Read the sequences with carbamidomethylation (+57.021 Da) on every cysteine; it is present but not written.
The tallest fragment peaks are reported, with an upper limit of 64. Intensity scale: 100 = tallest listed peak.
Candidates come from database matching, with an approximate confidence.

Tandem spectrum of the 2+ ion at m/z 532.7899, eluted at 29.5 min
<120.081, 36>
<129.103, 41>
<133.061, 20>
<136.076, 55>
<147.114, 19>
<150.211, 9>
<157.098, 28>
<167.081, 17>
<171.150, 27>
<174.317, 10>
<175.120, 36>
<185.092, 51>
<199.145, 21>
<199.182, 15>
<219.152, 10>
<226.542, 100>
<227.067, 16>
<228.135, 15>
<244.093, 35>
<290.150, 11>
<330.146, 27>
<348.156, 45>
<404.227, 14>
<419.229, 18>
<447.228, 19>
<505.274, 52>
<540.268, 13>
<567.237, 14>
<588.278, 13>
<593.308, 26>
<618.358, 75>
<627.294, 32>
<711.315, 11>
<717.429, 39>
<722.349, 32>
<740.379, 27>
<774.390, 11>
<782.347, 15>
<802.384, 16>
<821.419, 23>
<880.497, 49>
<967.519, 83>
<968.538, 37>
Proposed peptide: PSYLVVGSSR [75%]; PSYVLVGSSR [25%]
These differ by one swap of neighbours.
Observed mass: 1063.565 Da
Fragment matches under the best match: 136.076 imm Y; 157.098 a(2); 167.081 b(2)-18; 175.120 y(1); 185.092 b(2); 330.146 b(3)-18; 348.156 b(3); 505.274 y(5); 717.429 y(7); 880.497 y(8); 967.519 y(9)

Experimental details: The sample derives from Fomitopsis pinicola. Digest: trypsin. These spectra were measured on Orbitrap Exploris 480.